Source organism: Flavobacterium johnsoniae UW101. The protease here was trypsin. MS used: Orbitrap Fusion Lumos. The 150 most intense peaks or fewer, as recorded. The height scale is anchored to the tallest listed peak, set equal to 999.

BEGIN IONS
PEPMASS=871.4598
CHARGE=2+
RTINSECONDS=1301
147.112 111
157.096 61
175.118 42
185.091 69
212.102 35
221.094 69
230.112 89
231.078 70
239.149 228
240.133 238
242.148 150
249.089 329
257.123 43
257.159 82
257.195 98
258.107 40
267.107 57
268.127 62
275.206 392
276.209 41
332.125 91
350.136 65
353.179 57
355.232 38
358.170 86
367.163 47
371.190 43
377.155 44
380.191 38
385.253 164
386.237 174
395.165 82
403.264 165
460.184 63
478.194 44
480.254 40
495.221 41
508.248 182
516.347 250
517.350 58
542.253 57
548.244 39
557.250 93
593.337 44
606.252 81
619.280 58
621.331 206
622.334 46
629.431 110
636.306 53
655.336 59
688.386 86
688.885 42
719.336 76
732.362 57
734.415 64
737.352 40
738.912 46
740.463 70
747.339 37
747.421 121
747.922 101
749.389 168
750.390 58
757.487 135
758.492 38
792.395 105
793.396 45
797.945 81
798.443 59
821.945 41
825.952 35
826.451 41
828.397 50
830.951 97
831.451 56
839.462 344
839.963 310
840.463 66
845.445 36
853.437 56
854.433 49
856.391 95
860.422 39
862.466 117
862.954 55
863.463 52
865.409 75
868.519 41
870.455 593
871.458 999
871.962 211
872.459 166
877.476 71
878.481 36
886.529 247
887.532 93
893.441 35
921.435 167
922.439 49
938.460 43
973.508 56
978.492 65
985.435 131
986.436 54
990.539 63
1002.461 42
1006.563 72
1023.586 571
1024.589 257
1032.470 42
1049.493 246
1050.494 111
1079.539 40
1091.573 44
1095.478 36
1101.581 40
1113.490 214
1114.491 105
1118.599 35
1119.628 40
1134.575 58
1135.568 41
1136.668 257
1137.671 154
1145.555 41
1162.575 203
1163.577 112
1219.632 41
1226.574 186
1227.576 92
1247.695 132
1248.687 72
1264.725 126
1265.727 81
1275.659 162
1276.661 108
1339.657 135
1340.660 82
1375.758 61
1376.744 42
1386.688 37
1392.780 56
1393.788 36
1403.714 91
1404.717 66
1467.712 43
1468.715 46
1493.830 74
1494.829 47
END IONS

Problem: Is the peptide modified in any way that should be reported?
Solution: Affirmative: oxidation on M1.

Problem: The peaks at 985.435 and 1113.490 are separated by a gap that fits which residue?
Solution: The observed gap, 128.055, agrees with the residue mass of glutamine (Q), 128.059.

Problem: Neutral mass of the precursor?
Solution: By the relation M = (m/z − 1.00728) × 2, M is 1740.905 Da.

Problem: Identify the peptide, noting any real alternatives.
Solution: M[Oxidation]TTQQLHEQILQKK (confidence 0.99)

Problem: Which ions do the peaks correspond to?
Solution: 147.112 y1 | 185.091 b2-CH4SO | 212.102 int(TQ-H2O) | 221.094 a2 | 230.112 int(TQ) | 231.078 b2-H2O | 242.148 int(QL) | 249.089 b2 | 257.123 int(QQ) | 257.159 int(QK) | 257.195 y2-H2O | 258.107 int(EQ) | 267.107 int(HE) | 275.206 y2 | 276.209 y2 isotope | 332.125 b3-H2O | 350.136 b3 | 353.179 int(EQI-H2O) | 355.232 int(QIL) | 358.170 int(TQQ) | 371.190 int(EQI) | 377.155 int(HEQ-H2O) | 380.191 int(LHE) | 385.253 y3-H2O | 386.237 y3-NH3 | 395.165 int(HEQ) | 403.264 y3 | 460.184 b4-H2O | 478.194 b4 | 508.248 int(QLHE) | 516.347 y4 | 517.350 y4 isotope | 542.253 b5-CH4SO | 548.244 b9-H2O++ | 557.250 b9++ | 606.252 b5 | 629.431 y5 | 655.336 b6-CH4SO | 688.386 y11-NH3++ | 688.885 y11-NH3++ isotope | 719.336 b6 | 738.912 y12-NH3++ | 740.463 y6-NH3 | 747.421 y12++ | 747.922 y12++ isotope | 757.487 y6 | 758.492 y6 isotope | 792.395 b7-CH4SO | 793.396 b7-CH4SO isotope | 797.945 y13++ | 798.443 y13++ isotope | 828.397 a7 | 839.462 precursor-CH4SO++ | 839.963 precursor-CH4SO++ isotope | 840.463 precursor-CH4SO++ 2nd isotope | 856.391 b7 | 862.954 precursor-NH3++ | 863.463 precursor-NH3++ isotope | 868.519 y7-H2O | 871.458 precursor++ | 871.962 precursor++ isotope | 872.459 precursor++ 2nd isotope | 886.529 y7 | 887.532 y7 isotope | 921.435 b8-CH4SO | 922.439 b8-CH4SO isotope | 985.435 b8 | 986.436 b8 isotope | 1006.563 y8-NH3 | 1023.586 y8 | 1024.589 y8 isotope | 1049.493 b9-CH4SO | 1050.494 b9-CH4SO isotope | 1095.478 b9-H2O | 1113.490 b9 | 1114.491 b9 isotope | 1136.668 y9 | 1137.671 y9 isotope | 1162.575 b10-CH4SO | 1163.577 b10-CH4SO isotope | 1226.574 b10 | 1227.576 b10 isotope | 1247.695 y10-NH3 | 1264.725 y10 | 1265.727 y10 isotope | 1275.659 b11-CH4SO | 1276.661 b11-CH4SO isotope | 1339.657 b11 | 1340.660 b11 isotope | 1375.758 y11-NH3 | 1392.780 y11 | 1393.788 y11 isotope | 1403.714 b12-CH4SO | 1404.717 b12-CH4SO isotope | 1467.712 b12 | 1468.715 b12 isotope | 1493.830 y12 | 1494.829 y12 isotope

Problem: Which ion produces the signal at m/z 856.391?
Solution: The annotation at m/z 856.391 is b7, which stands for the first 7 residues (MTTQQLH), charge 1+.

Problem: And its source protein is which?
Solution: Orotidine 5'-phosphate decarboxylase (pyrF, A5FHG4), residues 1 to 14.

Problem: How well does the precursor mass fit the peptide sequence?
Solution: Theoretical m/z 871.4669; mass error -8.2 ppm.